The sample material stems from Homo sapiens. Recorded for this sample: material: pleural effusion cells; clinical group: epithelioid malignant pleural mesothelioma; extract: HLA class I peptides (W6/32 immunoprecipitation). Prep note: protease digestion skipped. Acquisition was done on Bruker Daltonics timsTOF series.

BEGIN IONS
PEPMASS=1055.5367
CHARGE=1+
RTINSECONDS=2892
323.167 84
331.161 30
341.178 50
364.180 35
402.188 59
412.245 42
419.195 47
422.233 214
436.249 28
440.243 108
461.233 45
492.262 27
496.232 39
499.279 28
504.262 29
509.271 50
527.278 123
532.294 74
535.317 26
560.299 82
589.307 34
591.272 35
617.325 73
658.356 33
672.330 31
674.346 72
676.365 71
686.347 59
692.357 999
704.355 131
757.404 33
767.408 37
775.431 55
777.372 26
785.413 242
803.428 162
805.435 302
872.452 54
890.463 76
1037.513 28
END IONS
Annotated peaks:
496.232  y5
692.357  y7 +PV
805.435  y8 +L
364.180  b3 +SYL
461.233  b4 +P
560.299  b5 +V
617.325  b6 +G
704.355  b7 +S
803.428  b8 +V
890.463  b9 +S
674.346  y7-H2O
686.347  b7-H2O
785.413  b8-H2O
872.452  b9-H2O
676.365  a7
775.431  a8
1037.513  precursor-H2O
331.161  int GSVS
341.178  int PVGS
440.243  int PVGSV
527.278  int PVGSVS
Rank 1: SYLPVGSVSF [very high]
Modifications: none; Calculated mass: 1054.5335 Da; Explained intensity: 75%; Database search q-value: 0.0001; From protein: Dedicator of cytokinesis protein 8 (DOCK8, Q8NF50); Position in protein: 1683-1692; Species: Homo sapiens; Neutral mass: 1054.529 Da; Order not fixed by the main ion series: S1-Y2